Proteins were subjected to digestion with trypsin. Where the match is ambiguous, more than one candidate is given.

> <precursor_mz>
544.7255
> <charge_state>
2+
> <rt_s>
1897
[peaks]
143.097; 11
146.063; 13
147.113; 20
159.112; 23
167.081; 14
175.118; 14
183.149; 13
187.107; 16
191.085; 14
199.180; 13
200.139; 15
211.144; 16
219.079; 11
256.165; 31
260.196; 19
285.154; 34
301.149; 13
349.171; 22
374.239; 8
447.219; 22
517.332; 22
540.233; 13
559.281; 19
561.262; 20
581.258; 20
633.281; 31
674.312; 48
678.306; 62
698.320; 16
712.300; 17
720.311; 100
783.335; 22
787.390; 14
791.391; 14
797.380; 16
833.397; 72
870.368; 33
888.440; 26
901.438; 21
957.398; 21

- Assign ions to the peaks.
  y1 147.113, a2 191.085, b2 219.079, y3 349.171, y5 581.258, y6 712.300, y7 783.335, y8 870.368, y9 957.398

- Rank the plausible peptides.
  MSSAMTMSDK (high, 99%)